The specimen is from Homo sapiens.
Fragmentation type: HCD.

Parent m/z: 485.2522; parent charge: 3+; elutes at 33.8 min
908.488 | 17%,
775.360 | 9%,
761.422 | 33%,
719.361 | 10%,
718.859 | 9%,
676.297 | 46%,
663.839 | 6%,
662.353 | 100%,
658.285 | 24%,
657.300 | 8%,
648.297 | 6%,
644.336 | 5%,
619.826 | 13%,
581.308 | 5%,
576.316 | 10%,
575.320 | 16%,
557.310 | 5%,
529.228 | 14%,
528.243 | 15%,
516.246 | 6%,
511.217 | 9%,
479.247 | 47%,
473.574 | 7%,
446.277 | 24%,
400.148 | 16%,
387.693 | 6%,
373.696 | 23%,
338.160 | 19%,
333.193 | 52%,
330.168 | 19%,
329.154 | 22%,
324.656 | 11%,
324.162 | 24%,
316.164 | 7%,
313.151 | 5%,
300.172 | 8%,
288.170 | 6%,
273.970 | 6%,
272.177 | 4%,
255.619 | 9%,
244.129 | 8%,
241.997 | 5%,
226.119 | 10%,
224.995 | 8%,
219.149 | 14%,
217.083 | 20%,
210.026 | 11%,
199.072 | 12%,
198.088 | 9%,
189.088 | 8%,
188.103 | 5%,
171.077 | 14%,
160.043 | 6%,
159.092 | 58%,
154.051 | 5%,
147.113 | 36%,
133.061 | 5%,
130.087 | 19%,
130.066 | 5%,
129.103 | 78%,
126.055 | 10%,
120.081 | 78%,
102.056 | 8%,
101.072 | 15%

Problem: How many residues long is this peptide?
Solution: A total of 12 residues.

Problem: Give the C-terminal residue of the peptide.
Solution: K = lysine.

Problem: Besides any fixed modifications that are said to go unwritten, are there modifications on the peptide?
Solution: No modifications to list.

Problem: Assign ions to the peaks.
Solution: y1 147.113, y2 333.193, y3 446.277, y4 575.320, y5 662.353, y6 761.422, y7 908.488, y9(2+) 576.316, y10(2+) 619.826, y1-H2O 129.103, y1-NH3 130.087, y2-NH3 316.164, y4-H2O 557.310, y5-H2O 644.336, b2-H2O 198.088, b2-NH3 199.072, b4-H2O 400.148, b5-H2O 528.243, b5-NH3 529.228, b6-NH3 676.297, b6-H2O(2+) 338.160, b7-NH3 775.360, b7-H2O(2+) 387.693, a1 101.072, a2 188.103, parent-H2O(3+) 479.247, int(SE-CO) 189.088, int(SE) 217.083, int(DK) 244.129, int(LW-CO) 272.177, int(LW) 300.172, int(SEL) 330.168, int(SELW) 516.246, Imm-E 102.056, Imm-F 120.081, Imm-W 159.092

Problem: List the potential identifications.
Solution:
1. QSSDKFVSELWK | confident, 99%

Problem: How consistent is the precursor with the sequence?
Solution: From the calculated m/z, 485.2489, an error of +6.8 ppm follows.

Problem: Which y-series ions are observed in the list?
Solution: y1, y2, y3, y4, y5, y6, y7, y9 and y10.